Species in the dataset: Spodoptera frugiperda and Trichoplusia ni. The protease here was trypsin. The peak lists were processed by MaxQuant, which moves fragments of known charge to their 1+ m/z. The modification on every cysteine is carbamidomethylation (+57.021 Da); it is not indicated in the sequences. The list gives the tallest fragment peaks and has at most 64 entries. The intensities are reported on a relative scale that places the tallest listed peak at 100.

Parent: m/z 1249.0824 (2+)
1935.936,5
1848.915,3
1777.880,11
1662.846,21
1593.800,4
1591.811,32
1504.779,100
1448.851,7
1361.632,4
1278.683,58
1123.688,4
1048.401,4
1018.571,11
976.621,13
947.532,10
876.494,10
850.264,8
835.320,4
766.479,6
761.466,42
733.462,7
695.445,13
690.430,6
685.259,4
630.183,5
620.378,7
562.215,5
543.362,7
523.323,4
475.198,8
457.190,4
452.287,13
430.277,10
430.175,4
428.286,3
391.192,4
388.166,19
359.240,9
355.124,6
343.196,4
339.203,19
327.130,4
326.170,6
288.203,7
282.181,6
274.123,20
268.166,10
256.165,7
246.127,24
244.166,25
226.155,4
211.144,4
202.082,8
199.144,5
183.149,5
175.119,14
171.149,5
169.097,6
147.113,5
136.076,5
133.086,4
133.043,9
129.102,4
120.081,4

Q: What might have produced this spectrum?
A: CLNSSSADASPEPYAADAFLAALR (99%)

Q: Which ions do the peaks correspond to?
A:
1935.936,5 y19
1848.915,3 y18
1777.880,11 y17
1662.846,21 y16
1593.800,4 unassigned
1591.811,32 y15
1504.779,100 y14
1448.851,7 unassigned
1361.632,4 unassigned
1278.683,58 y12
1123.688,4 unassigned
1048.401,4 unassigned
1018.571,11 y10
976.621,13 unassigned
947.532,10 y9
876.494,10 y8
850.264,8 unassigned
835.320,4 b8
766.479,6 unassigned
761.466,42 y7
733.462,7 unassigned
695.445,13 unassigned
690.430,6 y6
685.259,4 unassigned
630.183,5 unassigned
620.378,7 unassigned
562.215,5 unassigned
543.362,7 y5
523.323,4 unassigned
475.198,8 b4
457.190,4 b4-H2O
452.287,13 unassigned
430.277,10 y4
430.175,4 unassigned
428.286,3 unassigned
391.192,4 unassigned
388.166,19 b3
359.240,9 y3
355.124,6 unassigned
343.196,4 unassigned
339.203,19 unassigned
327.130,4 unassigned
326.170,6 unassigned
288.203,7 y2
282.181,6 unassigned
274.123,20 b2
268.166,10 unassigned
256.165,7 int(LAA)
246.127,24 a2
244.166,25 unassigned
226.155,4 unassigned
211.144,4 unassigned
202.082,8 int(NS)
199.144,5 unassigned
183.149,5 unassigned
175.119,14 y1
171.149,5 unassigned
169.097,6 unassigned
147.113,5 unassigned
136.076,5 imm(Y)
133.086,4 unassigned
133.043,9 a1
129.102,4 unassigned
120.081,4 imm(F)